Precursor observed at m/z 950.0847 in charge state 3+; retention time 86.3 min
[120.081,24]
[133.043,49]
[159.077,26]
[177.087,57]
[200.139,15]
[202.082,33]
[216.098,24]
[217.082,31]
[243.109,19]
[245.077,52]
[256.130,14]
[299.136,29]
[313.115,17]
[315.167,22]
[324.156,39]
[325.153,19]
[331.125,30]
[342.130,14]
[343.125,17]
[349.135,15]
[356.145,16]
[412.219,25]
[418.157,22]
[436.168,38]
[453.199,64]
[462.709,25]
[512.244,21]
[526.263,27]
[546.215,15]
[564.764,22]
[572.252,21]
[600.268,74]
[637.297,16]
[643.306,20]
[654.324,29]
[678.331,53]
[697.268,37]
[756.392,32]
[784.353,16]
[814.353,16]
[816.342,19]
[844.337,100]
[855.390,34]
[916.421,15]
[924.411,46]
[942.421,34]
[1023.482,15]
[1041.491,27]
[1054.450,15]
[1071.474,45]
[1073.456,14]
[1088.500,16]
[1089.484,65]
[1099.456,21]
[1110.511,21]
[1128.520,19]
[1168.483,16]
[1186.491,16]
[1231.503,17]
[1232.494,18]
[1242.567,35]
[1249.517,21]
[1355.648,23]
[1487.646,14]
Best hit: DEPPEEFPSASVSNIC[+57.0215]PSNLNQSN[+0.9840]GTG (0.90)
Calculated mass: 2847.2141 Da | Precursor error: +6.4 ppm | Matched intensity: 62% | Bonds covered: 11 of 26 | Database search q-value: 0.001 | Observed mass: 2847.232 Da | Residues whose order the peaks leave open: D1-E2, P4-E6, P8-A10, V12-I15, P17-Q22, N24-G25, T26-G27
Annotated peaks: 120.081 [immonium F] | 133.043 [immonium C(cam)] | 159.077 [y2-H2O] | 177.087 [y2] | 216.098 [y3-H2O] | 217.082 [a2] | 245.077 [b2] | 256.130 [int PSA] | 299.136 [int PSN] | 315.167 [int SNI] | 324.156 [int EPP] | 331.125 [y4-H2O] | 342.130 [b3] | 349.135 [y4] | 356.145 [int PEE] | 412.219 [int PSNL] | 418.157 [y5-H2O] | 436.168 [y5] | 453.199 [int EPPE] | 526.263 [int PSNLN] | 546.215 [y6-H2O] | 600.268 [int PPEEF] | 654.324 [int PSNLNQ] | 697.268 [b6] | 816.342 [a7] | 844.337 [b7] | 1071.474 [y11-H2O] | 1089.484 [y11] | 1099.456 [b10] | 1168.483 [b11-H2O] | 1186.491 [b11] | 1231.503 [y12-H2O] | 1232.494 [y12-NH3] | 1249.517 [y12]

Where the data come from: Enzymatic digestion was performed using Asp-N. MS/MS on Orbitrap Exploris 480, fragmentation by HCD.